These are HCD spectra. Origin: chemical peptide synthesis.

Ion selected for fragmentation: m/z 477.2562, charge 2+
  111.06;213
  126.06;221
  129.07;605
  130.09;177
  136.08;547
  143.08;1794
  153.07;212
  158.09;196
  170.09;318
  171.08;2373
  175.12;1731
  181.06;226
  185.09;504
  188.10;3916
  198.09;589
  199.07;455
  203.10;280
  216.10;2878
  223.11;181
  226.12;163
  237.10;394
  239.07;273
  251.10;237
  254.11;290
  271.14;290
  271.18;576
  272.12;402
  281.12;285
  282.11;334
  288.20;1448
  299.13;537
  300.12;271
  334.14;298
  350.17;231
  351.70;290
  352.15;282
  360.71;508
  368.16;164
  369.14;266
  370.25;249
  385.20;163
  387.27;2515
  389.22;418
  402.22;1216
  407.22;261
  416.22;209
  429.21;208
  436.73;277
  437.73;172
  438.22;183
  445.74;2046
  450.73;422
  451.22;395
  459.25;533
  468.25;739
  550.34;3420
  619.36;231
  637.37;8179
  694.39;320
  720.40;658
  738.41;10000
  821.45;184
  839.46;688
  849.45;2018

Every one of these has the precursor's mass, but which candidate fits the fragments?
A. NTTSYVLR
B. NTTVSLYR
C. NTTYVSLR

Result: A, NTTSYVLR.

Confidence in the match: 0.99
Annotation:
* 136.08 = immonium Y
* 158.09 = y1-NH3
* 175.12 = y1
* 185.09 = int(TT-H2O)
* 188.10 = a2
* 198.09 = b2-H2O
* 199.07 = b2-NH3
* 203.10 = int(TT)
* 216.10 = b2
* 223.11 = int(SY-CO)
* 251.10 = int(SY)
* 271.18 = y2-NH3
* 288.20 = y2
* 299.13 = b3-H2O
* 300.12 = b3-NH3
* 334.14 = int(TSY-H2O)
* 350.17 = int(SYV)
* 352.15 = int(TSY)
* 360.71 = y6-H2O²⁺
* 370.25 = y3-NH3
* 387.27 = y3
* 468.25 = parent-H2O²⁺
* 550.34 = y4
* 619.36 = y5-H2O
* 637.37 = y5
* 720.40 = y6-H2O
* 738.41 = y6
* 821.45 = y7-H2O
* 839.46 = y7